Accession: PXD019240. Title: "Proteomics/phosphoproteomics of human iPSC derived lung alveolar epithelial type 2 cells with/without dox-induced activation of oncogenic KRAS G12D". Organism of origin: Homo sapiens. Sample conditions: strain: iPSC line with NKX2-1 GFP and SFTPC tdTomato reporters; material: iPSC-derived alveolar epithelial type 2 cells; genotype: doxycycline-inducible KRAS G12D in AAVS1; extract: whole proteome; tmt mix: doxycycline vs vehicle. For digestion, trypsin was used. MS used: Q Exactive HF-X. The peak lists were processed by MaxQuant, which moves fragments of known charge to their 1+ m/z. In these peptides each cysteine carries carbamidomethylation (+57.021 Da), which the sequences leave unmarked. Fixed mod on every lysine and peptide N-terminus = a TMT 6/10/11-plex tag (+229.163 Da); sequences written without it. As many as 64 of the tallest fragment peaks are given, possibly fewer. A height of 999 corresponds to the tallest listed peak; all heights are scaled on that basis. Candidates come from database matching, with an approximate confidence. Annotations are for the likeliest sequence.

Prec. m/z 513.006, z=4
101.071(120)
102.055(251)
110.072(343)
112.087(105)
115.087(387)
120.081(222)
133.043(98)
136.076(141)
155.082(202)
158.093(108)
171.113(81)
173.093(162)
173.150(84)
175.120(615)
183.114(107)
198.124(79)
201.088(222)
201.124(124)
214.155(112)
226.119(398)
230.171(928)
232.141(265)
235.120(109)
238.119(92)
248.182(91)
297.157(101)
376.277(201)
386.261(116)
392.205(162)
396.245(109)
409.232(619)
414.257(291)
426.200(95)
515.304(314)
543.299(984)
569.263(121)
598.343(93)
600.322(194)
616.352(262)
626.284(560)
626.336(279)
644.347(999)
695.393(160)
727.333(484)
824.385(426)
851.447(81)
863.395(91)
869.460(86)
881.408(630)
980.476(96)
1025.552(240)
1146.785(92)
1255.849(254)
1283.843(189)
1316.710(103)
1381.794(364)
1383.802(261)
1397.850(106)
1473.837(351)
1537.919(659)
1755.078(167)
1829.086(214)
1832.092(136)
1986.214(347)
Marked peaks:
175.12 y1 +R
409.23 y3 +PH
569.26 y4 +C
626.28 y5 +G
727.33 y6 +T
824.39 y7 +P
881.41 y8 +G
980.48 y9 +V
414.26 b2 +PS
543.30 b3 +E
644.35 b4 +T
869.46 b6 +PQ
158.09 y1-17
392.21 y3-17
863.40 y8-18
396.25 b2-18
626.34 b4-18
851.45 b6-18
386.26 a2
515.30 a3
616.35 a4
155.08 int(GP)
173.09 int(AE-28)
198.12 int(PQ-28)
201.09 int(AE)
226.12 int(PQ)
235.12 int(PH)
297.16 int(PQA)
426.20 int(PQAE)
101.07 imm Q
102.06 imm E
110.07 imm H
112.09 imm R-17
133.04 imm C(cam)
230.17 cleaved tag
Leading candidate: PSETPQAEVGPTGCPHR 0.99
PTMs: only the fixed ones | Chemical formula: C83[13C]4H138N25[15N]O29S | Intensity explained: 65% | Bonds covered: 12 of 16 | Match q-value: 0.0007 | Measured neutral mass: 2047.995 Da